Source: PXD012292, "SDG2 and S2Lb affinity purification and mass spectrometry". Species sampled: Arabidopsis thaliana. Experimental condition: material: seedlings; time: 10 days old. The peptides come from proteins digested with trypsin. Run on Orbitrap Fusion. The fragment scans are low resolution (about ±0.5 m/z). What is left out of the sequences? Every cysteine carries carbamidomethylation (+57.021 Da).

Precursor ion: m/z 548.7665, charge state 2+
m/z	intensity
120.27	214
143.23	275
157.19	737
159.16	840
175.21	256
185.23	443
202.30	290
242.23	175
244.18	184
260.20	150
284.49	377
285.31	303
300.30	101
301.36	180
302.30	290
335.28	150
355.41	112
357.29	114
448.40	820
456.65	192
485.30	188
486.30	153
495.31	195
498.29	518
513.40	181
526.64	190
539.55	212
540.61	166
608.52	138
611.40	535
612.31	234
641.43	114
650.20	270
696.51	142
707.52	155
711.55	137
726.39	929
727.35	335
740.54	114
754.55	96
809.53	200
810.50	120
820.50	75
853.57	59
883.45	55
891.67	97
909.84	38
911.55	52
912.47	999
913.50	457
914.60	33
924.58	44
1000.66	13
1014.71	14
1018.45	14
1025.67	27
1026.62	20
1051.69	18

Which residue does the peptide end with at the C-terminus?
That is arginine (R).

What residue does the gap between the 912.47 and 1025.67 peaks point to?
Difference 113.20, in line with leucine or isoleucine (L/I) (residue mass 113.08).

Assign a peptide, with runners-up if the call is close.
ALWDIYCR
P(correct): 99%

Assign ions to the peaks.
y6 = 912.47 | y5 = 726.39 | immonium W = 159.16 | a2 or y1-H2O = 157.19 | y4 = 611.40 | y3 = 498.29 | y6 13C = 913.50 | b2 = 185.23 | y5 13C = 727.35 | y1 = 175.21 | y4 13C = 612.31 | y7++ = 513.40 | y2 = 335.28 | y7 = 1025.67 | y7 13C = 1026.62

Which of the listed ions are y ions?
y1, y2, y3, y4, y5, y6 and y7.

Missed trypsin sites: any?
Zero.

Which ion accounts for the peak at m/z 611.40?
m/z 611.40, ion y4, the last 4 residues (IYCR), charge 1+.

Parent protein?
Beta-glucosidase 21 (BGLU21, Q9C525), residues 68 to 75; the same sequence is also encoded elsewhere (other genes: 4).